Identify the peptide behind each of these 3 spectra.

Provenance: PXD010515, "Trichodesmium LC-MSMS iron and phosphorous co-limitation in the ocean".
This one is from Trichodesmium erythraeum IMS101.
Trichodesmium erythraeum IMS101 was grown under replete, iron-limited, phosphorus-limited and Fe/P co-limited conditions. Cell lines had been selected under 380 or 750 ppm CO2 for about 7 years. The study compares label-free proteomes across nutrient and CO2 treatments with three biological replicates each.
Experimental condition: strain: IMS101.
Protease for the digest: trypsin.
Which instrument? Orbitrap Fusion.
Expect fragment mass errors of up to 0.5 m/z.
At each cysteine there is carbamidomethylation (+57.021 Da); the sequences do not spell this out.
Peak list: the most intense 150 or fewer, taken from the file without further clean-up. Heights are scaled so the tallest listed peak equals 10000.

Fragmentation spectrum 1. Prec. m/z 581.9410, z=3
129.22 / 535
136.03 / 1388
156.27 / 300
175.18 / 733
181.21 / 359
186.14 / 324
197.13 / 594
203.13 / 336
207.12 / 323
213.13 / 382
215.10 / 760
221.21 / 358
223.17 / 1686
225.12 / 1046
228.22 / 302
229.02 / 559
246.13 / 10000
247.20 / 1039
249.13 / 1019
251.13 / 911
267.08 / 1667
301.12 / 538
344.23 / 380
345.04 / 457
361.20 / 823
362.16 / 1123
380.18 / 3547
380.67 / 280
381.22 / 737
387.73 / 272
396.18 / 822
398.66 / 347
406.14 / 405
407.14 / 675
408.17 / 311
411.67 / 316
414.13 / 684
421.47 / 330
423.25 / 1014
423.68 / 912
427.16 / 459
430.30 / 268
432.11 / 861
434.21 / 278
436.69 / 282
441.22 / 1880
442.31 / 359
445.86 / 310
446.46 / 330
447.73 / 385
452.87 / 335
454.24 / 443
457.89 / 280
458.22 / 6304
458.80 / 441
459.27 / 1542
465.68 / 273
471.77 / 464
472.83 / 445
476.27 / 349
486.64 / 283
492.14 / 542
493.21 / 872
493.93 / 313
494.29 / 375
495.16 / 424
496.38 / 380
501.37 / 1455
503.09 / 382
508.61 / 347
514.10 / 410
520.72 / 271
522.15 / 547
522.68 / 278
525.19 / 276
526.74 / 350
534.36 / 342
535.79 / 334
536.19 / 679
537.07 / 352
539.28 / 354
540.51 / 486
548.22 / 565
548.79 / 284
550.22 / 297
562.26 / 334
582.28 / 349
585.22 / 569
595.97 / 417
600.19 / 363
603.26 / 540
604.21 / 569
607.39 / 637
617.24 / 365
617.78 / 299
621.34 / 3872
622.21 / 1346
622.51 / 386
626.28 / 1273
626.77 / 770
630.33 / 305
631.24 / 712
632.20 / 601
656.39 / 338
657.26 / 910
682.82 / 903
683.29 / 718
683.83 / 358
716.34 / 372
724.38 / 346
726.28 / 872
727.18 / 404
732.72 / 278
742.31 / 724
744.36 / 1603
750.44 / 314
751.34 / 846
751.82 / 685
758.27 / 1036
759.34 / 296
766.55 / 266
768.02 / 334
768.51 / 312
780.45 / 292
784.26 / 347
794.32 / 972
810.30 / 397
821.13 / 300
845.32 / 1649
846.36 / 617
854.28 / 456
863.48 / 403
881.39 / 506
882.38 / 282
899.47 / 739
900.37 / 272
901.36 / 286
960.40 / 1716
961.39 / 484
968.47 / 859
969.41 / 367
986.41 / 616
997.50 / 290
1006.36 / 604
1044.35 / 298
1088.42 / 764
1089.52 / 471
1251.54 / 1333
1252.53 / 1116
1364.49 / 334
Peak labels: 246.13: y2, 458.22: y4, 621.34: y5, 380.18: b3, 441.22: y4-NH3 or b7-H2O(2+), 960.40: y8, 845.32: y7, 501.37: y12(3+), 136.03: imm(Y), 622.21: y5+i, 1251.54: y10, 626.28: y10(2+), 362.16: b3-H2O, 1252.53: y10+i, 225.12: b2-H2O, 758.27: y6, 423.25: y7(2+), 682.82: y11(2+), 493.21: b4, 968.47: b8-H2O, 751.34: y12(2+), 361.20: y3, 1088.42: y9, 215.10: a2, 899.47: b7, 175.18: y1, 846.36: y7+i, 986.41: b8, 603.26: y5-H2O, 961.39: y8+i, 1089.52: y9+i, 656.39: b5, 759.34: y6+i, 900.37: b7+i
Possible identities:
  IEHIYQDSHYPDAR (0.99)
Share of listed intensity explained: 48% | Cleavages seen: 12 of 13

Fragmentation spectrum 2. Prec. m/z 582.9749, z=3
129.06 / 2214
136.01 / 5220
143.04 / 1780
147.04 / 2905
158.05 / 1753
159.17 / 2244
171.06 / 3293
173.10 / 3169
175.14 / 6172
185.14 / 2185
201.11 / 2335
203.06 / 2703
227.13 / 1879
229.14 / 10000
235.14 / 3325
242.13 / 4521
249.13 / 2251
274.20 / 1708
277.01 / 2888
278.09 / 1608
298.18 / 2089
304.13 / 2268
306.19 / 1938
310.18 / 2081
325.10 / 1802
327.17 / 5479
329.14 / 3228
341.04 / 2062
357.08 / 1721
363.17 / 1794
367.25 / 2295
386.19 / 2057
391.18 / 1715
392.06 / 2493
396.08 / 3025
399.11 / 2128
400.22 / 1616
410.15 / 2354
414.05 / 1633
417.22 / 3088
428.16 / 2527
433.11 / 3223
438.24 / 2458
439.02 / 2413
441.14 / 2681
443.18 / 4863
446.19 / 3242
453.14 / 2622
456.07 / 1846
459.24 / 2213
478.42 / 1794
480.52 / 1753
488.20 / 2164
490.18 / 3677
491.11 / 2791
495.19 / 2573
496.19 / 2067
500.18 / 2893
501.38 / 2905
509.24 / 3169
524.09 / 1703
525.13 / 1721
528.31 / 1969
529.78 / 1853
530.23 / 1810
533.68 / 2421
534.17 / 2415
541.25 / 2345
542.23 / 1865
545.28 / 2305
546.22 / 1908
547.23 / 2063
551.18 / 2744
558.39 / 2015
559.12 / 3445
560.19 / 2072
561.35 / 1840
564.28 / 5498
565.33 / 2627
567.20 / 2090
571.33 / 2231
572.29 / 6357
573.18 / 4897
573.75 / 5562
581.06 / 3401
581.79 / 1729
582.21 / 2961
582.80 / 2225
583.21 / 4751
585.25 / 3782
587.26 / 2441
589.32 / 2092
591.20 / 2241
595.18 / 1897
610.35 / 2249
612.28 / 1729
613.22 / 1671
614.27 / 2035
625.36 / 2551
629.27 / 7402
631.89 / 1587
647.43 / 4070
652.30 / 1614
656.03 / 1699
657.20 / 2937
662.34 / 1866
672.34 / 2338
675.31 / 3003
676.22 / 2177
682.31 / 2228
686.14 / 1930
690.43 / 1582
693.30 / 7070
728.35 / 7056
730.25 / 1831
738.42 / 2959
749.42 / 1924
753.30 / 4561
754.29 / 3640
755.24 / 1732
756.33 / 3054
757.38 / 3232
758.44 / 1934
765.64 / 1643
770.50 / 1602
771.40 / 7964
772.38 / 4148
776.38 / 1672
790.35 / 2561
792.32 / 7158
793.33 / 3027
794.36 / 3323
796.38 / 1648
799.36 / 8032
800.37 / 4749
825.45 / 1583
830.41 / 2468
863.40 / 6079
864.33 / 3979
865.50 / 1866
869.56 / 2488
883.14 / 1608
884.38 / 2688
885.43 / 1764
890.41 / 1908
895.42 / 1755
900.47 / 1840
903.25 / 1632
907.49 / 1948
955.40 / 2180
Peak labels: 771.40: b7, 792.32: y6, 693.30: y5, 175.14: y1, 863.40: y7, 564.28: y4, 772.38: b7+i, 864.33: y7+i, 417.22: y3, 793.33: y6+i, 884.38: b8, 565.33: y4+i, 495.19: b5, 625.36: b6-NH3, 304.13: y2, 386.19: b7(2+), 478.42: b9(2+), 885.43: b8+i
Possible identities:
  KAPPTFEIAVEM(+15.99)LER (0.99)
Share of listed intensity explained: 17% | Cleavages seen: 9 of 14

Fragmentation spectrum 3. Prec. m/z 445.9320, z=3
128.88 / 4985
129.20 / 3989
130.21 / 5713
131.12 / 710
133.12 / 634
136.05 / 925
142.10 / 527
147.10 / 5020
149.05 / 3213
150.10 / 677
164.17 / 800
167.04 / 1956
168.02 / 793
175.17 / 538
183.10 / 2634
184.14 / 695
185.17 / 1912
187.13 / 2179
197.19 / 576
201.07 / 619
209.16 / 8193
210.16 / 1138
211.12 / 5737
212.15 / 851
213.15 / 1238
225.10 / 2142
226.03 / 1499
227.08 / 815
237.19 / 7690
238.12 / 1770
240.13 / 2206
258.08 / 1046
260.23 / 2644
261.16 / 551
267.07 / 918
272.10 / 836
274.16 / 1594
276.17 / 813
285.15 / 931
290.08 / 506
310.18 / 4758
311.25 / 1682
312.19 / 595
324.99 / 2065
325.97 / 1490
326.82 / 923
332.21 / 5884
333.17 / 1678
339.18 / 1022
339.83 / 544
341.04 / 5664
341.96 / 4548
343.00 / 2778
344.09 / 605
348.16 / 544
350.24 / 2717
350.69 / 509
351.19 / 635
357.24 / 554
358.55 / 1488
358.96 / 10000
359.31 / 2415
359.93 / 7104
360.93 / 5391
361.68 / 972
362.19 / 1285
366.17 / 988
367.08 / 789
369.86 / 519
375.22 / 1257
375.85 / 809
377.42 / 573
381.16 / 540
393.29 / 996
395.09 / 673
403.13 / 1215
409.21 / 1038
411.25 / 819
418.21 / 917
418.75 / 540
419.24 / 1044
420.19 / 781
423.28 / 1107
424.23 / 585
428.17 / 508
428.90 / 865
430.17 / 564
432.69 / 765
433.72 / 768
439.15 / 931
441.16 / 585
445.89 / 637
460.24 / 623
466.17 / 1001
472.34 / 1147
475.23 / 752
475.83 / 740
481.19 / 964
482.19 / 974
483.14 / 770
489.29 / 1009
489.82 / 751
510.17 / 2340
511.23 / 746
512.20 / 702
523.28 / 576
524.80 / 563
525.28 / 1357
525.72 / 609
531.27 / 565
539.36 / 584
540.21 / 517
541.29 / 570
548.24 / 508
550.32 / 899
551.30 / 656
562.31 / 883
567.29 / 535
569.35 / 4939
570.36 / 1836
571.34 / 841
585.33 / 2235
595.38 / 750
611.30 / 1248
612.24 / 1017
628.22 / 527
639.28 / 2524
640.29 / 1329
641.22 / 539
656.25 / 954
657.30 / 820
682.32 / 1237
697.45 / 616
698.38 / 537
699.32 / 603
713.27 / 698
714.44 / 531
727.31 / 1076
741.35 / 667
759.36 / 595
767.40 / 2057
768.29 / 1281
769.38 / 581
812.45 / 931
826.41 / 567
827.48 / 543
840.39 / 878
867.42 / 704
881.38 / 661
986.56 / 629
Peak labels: 209.16: a2, 237.19: b2, 332.21: b3-H2O, 147.10: y1, 569.35: y5, 350.24: b3, 260.23: y2, 639.28: b5, 359.31: y3, 510.17: b4, 767.40: b6, 570.36: y5+i, 640.29: b5+i, 768.29: b6+i, 472.34: y4, 489.29: b8(2+), 482.19: a4, 285.15: y5(2+), 550.32: y9(2+), 432.69: b7(2+), 595.38: b10(2+), 511.23: b4+i, 986.56: y8, 697.45: y6
Possible identities:
  HVLCEKPLVLK (0.99)
Share of listed intensity explained: 26% | Cleavages seen: 9 of 10